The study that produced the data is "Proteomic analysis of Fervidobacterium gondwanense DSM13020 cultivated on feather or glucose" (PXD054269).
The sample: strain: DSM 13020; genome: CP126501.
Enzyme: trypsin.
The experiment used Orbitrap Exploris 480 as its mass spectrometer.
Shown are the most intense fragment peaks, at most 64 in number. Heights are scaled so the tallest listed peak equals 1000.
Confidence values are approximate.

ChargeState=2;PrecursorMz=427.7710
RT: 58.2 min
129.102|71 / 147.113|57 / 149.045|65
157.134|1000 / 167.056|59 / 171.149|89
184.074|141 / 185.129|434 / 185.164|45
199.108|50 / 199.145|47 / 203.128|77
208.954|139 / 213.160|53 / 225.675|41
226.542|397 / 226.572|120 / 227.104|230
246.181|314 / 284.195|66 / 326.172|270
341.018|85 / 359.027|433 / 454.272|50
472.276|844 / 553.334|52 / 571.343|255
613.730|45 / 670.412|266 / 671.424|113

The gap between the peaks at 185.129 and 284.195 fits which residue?
The distance between the peaks is 99.066, which fits the residue mass of valine (V), 99.068.

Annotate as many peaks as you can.
129.102 y1-H2O | 147.113 y1 | 157.134 a2 | 171.149 internal VV-CO | 185.129 b2 | 185.164 internal LV-CO | 199.108 internal PE-CO | 199.145 internal VV | 213.160 internal LV | 227.104 internal PE | 246.181 y2 | 284.195 b3 | 326.172 internal VPE | 472.276 y4 | 553.334 y5-H2O | 571.343 y5 | 670.412 y6

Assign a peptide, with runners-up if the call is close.
ALVVPEVK [99%]

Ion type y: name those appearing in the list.
y1, y2, y4, y5 and y6.

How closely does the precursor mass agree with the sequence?
Since the calculated m/z is 427.7709, the error works out to +0.2 ppm.